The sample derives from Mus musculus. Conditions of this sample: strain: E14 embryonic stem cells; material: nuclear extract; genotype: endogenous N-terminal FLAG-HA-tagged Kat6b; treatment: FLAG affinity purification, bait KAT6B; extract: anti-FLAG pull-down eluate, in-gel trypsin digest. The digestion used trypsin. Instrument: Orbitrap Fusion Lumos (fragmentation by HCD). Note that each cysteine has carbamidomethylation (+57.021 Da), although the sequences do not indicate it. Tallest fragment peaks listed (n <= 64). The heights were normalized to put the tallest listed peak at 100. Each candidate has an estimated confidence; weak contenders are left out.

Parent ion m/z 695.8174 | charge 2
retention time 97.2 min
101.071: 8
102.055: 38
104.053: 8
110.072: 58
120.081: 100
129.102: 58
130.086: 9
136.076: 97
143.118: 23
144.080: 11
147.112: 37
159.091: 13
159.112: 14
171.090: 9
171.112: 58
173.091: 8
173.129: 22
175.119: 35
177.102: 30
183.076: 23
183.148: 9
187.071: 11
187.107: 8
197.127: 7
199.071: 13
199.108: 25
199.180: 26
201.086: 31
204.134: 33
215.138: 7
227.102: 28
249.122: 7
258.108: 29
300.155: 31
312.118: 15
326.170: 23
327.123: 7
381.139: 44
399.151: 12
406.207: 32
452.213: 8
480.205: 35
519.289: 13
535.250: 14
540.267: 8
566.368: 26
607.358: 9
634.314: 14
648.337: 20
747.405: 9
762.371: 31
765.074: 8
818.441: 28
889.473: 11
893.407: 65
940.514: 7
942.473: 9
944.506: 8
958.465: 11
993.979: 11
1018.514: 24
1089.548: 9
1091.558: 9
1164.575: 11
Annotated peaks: 175.119 (y1), 406.207 (y4), 519.289 (y5), 634.314 (y6), 762.371 (y7), 893.407 (y8), 540.267 (y10^2+), 183.076 (b2), 312.118 (b3), 399.151 (b4), 381.139 (b4-H2O), 480.205 (b5-H2O), 101.071 (imm. Q), 102.055 (imm. E), 104.053 (imm. M)
Peptide call: (pyro)-QAESVMQDLGSSR 99%
Intensity explained: 26% | Cleavages seen: 9 of 12 | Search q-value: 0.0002 | From protein: E3 ubiquitin-protein ligase TRIP12 (Trip12, G5E870) | Precursor neutral mass: 1389.620 Da | Order not fixed by the main ion series: Q1-A2, G10-S12